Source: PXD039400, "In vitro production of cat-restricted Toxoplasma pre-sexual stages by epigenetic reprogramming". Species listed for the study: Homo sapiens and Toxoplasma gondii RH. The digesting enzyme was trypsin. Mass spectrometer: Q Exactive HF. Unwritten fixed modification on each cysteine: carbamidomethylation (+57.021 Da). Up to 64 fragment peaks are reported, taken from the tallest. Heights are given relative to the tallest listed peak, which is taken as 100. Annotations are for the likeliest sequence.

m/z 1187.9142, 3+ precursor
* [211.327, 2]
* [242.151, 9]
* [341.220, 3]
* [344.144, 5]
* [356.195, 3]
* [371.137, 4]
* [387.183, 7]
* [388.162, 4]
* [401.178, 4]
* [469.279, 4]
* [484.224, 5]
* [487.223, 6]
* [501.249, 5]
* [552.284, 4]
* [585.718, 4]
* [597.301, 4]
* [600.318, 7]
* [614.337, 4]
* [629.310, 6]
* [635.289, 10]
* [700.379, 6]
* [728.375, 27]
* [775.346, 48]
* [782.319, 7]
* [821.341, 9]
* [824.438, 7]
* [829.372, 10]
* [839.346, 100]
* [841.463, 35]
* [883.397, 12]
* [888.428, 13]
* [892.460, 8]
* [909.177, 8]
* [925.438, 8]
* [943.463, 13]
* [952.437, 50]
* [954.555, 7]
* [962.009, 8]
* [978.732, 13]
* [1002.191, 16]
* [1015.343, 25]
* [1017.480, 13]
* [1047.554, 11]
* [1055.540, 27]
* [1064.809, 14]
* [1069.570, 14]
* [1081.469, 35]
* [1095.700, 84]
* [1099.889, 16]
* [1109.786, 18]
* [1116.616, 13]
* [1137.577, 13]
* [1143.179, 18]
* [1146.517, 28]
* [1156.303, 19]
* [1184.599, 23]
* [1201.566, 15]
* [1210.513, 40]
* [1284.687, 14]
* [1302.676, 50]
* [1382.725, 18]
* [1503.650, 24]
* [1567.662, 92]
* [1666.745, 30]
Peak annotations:
- y5, 635.289
- y6, 782.319
- y7, 839.346
- y8, 952.437
- y9, 1081.469
- y10, 1210.513
- y13, 1567.662
- y14, 1666.745
- b2, 242.151
- b3, 341.220
- b4, 469.279
- b5, 629.310
- b6, 728.375
- b7, 841.463
- b8, 954.555
- b9, 1069.570
- b10, 1184.599
- b12, 1382.725
- y3-H2O, 387.183
- y7-H2O, 821.341
- y8-CH4SO, 888.428
- y9-CH4SO, 1017.480
- y10-CH4SO, 1146.517
- y13-H2O++, 775.346
- b7-NH3, 824.438
- a6, 700.379
- int LDD, 344.144
- int QVQ, 356.195
- int VQC, 388.162
- int NTNA, 401.178
- int QCVI, 501.249
Best hit: LQVQCVILDDVVNTNALVDEIEEIGM(+15.99)TEEEK
ID confidence: 99%
Could also be: n/a
Elemental formula: C150H249N37O58S2 | Precursor error: +2.6 ppm | Explained intensity: 57% | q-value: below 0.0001 | Organism: Toxoplasma gondii | Measured neutral mass: 3560.721 Da | Residues the ladder does not order: L1-Q2, N13-L17, D19-I21, T27-K31